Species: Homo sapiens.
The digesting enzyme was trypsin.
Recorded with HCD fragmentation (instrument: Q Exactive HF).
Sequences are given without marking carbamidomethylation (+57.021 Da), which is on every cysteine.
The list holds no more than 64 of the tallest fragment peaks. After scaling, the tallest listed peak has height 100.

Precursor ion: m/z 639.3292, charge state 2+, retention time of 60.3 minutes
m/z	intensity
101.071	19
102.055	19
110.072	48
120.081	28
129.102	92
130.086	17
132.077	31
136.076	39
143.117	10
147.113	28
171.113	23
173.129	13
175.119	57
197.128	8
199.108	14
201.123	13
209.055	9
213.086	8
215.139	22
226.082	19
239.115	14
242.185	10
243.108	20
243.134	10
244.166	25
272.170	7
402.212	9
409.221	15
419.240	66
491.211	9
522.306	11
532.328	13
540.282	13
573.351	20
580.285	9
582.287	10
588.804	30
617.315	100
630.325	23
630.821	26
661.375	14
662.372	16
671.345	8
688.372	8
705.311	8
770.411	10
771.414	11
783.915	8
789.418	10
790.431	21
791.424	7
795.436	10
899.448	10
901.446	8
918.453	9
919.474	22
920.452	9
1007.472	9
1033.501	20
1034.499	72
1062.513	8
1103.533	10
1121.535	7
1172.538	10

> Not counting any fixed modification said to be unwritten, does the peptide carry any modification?
No modifications to list.

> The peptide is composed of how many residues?
10 residues long.

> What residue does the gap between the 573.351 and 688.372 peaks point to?
Difference 115.021, in line with aspartate (D) (residue mass 115.027).

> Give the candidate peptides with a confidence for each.
TPYEVDELRR 0.99

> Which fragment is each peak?
102.055 -> Imm-E; 136.076 -> Imm-Y; 171.113 -> a2; 175.119 -> y1; 199.108 -> b2; 491.211 -> b4; 540.282 -> y8^2; 573.351 -> y4; 580.285 -> y9-NH3^2; 588.804 -> y9^2; 630.325 -> prec-H2O^2; 630.821 -> prec-NH3^2; 671.345 -> y5-NH3; 688.372 -> y5; 705.311 -> b6; 770.411 -> y6-NH3; 899.448 -> y7-NH3; 1062.513 -> y8-NH3; 1103.533 -> b9

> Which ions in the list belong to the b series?
b2, b4, b6 and b9.

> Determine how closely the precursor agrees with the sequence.
The deviation from the calculated m/z of 639.3279 is +2.1 ppm.

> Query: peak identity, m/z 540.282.
The ion observed at m/z 540.282 is y8^2. It represents the last 8 residues (YEVDELRR), charge 2+.

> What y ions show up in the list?
y1, y4, y5, y8 and y9.